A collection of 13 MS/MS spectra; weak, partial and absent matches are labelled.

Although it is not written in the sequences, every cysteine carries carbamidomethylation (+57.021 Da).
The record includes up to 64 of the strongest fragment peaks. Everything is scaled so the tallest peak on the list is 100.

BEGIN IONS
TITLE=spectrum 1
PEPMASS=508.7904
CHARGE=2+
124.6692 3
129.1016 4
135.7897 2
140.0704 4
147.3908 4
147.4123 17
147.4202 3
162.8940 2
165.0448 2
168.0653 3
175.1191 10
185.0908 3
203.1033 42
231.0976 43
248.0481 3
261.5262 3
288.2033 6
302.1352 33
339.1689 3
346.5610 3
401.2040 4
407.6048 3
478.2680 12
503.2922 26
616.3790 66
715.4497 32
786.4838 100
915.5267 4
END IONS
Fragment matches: y1 +R 175.1191, y4 +NIT 503.2922, y5 +I 616.3790, y6 +V 715.4497, y7 +A 786.4838, y8 +E 915.5267, b2 +TE 231.0976, b3 +A 302.1352, b4 +V 401.2040, a2 203.1033
Assignment: TEAVINITR
Probability: 90%
Bond coverage: 6 of 8; Precursor neutral mass: 1015.566 Da

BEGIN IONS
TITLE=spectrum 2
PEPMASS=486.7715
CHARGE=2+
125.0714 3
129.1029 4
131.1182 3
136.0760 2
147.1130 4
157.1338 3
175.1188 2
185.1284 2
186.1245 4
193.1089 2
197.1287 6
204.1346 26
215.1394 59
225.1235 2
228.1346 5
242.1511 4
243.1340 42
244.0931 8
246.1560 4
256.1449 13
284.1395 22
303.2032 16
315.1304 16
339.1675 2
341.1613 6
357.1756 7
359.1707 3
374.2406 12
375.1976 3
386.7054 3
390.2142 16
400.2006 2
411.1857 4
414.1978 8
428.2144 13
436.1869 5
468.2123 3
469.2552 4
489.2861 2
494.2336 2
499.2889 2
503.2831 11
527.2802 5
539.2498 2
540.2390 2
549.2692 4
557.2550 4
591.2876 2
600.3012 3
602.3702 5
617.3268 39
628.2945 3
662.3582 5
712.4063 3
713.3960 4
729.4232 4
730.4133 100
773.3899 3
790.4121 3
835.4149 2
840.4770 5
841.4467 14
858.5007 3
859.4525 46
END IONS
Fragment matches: y1 +K 147.1130, y2 +G 204.1346, y3 +V 303.2032, y4 +A 374.2406, y5 +E 503.2831, y6 +N 617.3268, y7 +I 730.4133, y8 +E 859.4525, b2 +LE 243.1340, y1-H2O 129.1029, y2-H2O 186.1245, y6-NH3 600.3012, y7-H2O 712.4063, y8-H2O 841.4467, b2-H2O 225.1235, a2 215.1394, internal IN 228.1346, internal NE 244.0931, internal NEA 315.1304, internal EIN-H2O 339.1675, internal EIN 357.1756, internal NEAV 414.1978, internal INEA 428.2144
Assignment: LEINEAVGK
Probability: 99%
Bond coverage: 8 of 8; Precursor neutral mass: 971.528 Da

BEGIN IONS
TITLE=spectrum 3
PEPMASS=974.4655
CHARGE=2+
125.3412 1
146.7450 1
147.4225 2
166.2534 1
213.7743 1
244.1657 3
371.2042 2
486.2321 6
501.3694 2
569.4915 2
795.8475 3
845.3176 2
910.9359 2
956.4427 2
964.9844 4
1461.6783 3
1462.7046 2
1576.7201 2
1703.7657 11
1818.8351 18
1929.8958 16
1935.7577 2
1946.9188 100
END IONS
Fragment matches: -
Assignment: unknown
Precursor neutral mass: 1946.916 Da

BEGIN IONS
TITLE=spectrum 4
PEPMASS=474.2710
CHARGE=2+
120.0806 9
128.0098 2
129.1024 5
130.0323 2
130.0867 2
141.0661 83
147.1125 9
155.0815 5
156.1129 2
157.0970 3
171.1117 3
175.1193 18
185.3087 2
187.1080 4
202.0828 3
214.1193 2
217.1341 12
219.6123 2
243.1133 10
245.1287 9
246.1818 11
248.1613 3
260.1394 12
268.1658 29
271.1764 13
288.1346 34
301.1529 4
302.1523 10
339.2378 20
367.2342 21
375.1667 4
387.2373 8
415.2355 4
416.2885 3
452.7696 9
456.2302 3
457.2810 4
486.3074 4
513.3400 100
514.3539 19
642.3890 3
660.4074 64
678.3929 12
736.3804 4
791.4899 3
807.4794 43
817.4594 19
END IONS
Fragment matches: -
Assignment: unknown
Precursor neutral mass: 946.527 Da

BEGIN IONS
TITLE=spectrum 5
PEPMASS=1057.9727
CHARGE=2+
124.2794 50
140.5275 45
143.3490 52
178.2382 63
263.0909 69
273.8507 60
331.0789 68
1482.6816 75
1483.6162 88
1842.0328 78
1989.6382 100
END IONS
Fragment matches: y12 1482.6816, b2 +MM 263.0909
Assignment: MMQEICFAQAQECILDK
Probability: 55%
Could also be: other 45%
Precursor neutral mass: 2113.931 Da

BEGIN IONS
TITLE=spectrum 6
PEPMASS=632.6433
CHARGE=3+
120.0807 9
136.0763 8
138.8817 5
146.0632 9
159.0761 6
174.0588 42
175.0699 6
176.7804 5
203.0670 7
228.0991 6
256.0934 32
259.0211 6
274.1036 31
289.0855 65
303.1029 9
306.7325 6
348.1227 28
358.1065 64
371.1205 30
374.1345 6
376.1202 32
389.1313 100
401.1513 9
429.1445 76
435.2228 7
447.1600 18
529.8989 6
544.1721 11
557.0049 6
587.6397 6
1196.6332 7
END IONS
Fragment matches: -
Assignment: not identified
Precursor neutral mass: 1894.908 Da

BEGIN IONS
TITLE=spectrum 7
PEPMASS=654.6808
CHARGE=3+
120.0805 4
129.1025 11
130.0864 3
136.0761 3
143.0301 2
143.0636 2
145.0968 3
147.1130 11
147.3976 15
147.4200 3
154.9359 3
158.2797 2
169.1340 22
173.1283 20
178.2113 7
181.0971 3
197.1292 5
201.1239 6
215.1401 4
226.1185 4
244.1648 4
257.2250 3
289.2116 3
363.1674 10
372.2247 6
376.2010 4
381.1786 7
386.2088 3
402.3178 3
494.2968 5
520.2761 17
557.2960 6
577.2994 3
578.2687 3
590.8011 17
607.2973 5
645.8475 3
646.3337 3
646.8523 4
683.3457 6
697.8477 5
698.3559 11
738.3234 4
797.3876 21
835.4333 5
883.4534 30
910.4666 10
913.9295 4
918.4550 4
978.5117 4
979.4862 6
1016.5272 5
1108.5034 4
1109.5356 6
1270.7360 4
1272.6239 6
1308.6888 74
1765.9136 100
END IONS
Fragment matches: -
Assignment: no reliable match
Precursor neutral mass: 1961.021 Da

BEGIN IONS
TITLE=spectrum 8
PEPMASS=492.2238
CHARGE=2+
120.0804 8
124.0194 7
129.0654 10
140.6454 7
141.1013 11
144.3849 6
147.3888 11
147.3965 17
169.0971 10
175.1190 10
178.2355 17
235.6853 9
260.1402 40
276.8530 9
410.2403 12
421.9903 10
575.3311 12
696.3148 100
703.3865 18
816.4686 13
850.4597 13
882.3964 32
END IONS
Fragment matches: -
Assignment: no confident match
Precursor neutral mass: 982.433 Da

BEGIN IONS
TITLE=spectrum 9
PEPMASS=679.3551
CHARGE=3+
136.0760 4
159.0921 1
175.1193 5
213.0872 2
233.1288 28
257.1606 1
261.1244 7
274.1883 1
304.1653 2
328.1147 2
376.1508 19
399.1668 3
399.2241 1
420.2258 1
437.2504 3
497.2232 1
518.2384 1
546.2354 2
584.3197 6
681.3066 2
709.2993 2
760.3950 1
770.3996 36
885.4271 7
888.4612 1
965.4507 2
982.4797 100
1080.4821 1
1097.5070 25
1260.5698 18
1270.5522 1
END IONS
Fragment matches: y1 +R 175.1193, y2 +V 274.1883, y7++ 437.2504, b8++ 518.2384, y2-NH3 257.1606, imm Y 136.0760
Assignment: YYNNMLVHKLTRDNVR
Probability: 90%
Bond coverage: 4 of 15; Precursor neutral mass: 2035.043 Da

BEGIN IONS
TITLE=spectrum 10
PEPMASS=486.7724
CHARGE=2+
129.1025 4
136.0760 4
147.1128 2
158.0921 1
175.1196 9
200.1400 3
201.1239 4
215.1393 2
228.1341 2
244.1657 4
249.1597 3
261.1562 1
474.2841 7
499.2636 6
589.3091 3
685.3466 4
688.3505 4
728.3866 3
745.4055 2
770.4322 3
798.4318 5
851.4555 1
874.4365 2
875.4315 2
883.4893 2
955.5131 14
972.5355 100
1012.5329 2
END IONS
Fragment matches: -
Assignment: no confident match
Precursor neutral mass: 971.530 Da

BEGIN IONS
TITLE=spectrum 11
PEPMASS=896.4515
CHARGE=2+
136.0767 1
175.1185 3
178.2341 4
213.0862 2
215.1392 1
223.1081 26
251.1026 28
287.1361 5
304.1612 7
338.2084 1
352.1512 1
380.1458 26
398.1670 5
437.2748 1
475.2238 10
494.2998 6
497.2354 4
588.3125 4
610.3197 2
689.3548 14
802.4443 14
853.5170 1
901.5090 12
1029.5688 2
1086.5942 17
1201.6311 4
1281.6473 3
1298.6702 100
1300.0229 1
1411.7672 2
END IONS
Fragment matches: -
Assignment: unknown
Precursor neutral mass: 1790.888 Da

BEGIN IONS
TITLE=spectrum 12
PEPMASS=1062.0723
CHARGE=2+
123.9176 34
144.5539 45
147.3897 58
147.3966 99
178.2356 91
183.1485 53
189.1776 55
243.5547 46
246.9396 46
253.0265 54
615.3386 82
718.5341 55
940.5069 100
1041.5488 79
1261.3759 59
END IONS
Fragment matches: y5 615.3386, y8 +PDL 940.5069, y9 +T 1041.5488
Assignment: GNIPIFNNIVTPDLPEEIK
Probability: 60%
Could also be: other 40%
Precursor neutral mass: 2122.130 Da

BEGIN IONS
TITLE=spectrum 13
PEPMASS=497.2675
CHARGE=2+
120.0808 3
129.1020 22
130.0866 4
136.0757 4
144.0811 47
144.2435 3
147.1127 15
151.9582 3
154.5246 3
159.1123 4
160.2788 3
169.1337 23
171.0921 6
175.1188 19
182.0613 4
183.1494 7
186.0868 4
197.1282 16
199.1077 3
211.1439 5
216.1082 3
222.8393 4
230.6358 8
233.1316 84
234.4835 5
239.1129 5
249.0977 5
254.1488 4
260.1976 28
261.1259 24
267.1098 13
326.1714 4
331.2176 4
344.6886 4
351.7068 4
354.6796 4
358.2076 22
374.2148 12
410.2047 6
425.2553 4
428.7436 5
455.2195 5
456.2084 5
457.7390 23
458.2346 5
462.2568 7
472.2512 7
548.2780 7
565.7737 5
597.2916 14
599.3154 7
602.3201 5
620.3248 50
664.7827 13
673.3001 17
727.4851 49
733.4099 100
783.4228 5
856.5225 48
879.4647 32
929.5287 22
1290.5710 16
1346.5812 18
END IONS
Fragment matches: y1 +K 147.1127, y2 +L 260.1976, y4 +SD 462.2568, y6 +GT 620.3248, y7 +L 733.4099, b2 +M[Oxidation]I 261.1259, b3 +L 374.2148, y1-H2O 129.1020, y1-NH3 130.0866, y6-H2O 602.3201, y7-H2O++ 358.2076, b2-CH4SO 197.1282, b8-CH4SO 783.4228, a2 233.1316
Assignment: M[Oxidation]ILGTSDLK
Probability: 75%
Could also be: other 25%
Precursor neutral mass: 992.520 Da

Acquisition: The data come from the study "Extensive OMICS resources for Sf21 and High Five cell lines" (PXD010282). The study's record names Spodoptera frugiperda and Trichoplusia ni. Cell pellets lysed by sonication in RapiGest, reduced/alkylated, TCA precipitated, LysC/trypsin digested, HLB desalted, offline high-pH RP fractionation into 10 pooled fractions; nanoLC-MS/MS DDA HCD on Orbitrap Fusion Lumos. The protein sample was treated with trypsin for digestion. These are deconvoluted peaks, so an ion of higher charge, the precursor included, can appear at its 1+ m/z.